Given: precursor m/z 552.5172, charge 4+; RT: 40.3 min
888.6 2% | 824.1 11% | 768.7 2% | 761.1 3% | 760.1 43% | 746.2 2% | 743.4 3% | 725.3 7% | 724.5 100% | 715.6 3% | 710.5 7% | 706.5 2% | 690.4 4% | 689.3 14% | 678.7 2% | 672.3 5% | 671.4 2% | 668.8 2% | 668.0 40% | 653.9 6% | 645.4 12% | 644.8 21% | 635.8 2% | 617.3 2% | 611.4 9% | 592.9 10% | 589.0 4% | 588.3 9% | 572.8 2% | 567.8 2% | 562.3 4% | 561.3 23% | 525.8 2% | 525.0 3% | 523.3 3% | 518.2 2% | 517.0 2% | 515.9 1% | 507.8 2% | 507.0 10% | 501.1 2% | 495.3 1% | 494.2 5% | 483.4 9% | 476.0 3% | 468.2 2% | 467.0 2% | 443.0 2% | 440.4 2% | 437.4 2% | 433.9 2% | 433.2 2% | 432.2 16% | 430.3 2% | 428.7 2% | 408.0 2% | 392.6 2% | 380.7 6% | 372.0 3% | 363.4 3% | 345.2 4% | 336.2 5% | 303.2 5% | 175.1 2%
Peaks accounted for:
y2+ +QR: 303.2
y3+ +E: 432.2
y4+ +E: 561.3
y5+ +Q: 689.3
y5++: 345.2
y6++ +A: 380.7
b10++: 611.4
b11++ +L: 668.0
b12++ +L: 724.5
b12+++: 483.4
b13++ +A: 760.1
b13+++: 507.0
b14++ +Q: 824.1
b15++ +E: 888.6
b15+++: 592.9
y5-H2O+: 671.4
y5-NH3+: 672.3
y3+ 13C: 433.2
y4+ 13C: 562.3
y5+ 13C: 690.4
Possible sequences:
#1 (fo)-IHEEFAHQNSLLAQEEQR, probability 75%
#2 IHEEFAHQNS(fo)LLAQEEQR, probability 5%
The doubt is over which residue is modified.

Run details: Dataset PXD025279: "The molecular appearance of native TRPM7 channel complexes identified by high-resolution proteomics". The protease used was trypsin. The peptides were measured on LTQ Orbitrap Elite. Expect fragment mass errors of up to 0.5 m/z.